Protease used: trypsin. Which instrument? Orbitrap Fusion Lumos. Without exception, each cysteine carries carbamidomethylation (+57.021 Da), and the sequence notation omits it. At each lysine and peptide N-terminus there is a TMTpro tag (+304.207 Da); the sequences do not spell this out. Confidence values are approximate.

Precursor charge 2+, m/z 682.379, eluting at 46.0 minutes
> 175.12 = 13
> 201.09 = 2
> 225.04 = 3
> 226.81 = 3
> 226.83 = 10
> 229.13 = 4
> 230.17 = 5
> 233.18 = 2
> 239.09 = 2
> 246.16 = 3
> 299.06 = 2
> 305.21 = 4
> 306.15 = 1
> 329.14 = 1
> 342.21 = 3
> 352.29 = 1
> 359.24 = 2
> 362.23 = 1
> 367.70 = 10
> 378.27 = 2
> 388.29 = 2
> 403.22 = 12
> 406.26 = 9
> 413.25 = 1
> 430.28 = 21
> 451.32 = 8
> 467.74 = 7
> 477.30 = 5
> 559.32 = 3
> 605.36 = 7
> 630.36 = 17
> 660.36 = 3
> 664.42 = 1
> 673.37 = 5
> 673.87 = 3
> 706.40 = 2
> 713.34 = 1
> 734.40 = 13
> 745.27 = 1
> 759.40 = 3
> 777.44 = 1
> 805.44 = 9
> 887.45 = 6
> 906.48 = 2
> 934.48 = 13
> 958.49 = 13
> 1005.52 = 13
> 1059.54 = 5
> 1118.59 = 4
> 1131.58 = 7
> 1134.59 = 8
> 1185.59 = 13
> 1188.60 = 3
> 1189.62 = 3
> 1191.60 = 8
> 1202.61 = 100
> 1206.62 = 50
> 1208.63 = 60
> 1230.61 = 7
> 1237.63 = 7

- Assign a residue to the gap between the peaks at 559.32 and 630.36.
  Delta = 71.04; match: alanine (A) (residue mass 71.04).

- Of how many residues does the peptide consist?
  10 residues long.

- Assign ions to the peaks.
  y1: 175.12
y2: 246.16
y3: 359.24
y4: 430.28
y5: 559.32
y6: 630.36
y7: 759.40
y8: 887.45
y9: 958.49
b1: 406.26
b2: 477.30
b3: 605.36
b4: 734.40
b5: 805.44
b6: 934.48
b7: 1005.52
b8: 1118.59
y2-NH3: 229.13
y3-NH3: 342.21
y4-NH3: 413.25
a1: 378.27
a4: 706.40
a5: 777.44
a6: 906.48
parent-H2O 2+: 673.37
parent-NH3 2+: 673.87
internal-AQE: 329.14
tag ion: 305.21

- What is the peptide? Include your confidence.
  TAQEAEALAR (confidence 99%)

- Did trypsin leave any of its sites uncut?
  No missed sites.

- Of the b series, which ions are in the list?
  b1, b2, b3, b4, b5, b6, b7 and b8.

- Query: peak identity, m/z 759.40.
  The ion y7 accounts for m/z 759.40: the last 7 residues (EAEALAR), charge 1+.

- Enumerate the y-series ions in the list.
  y1, y2, y3, y4, y5, y6, y7, y8 and y9.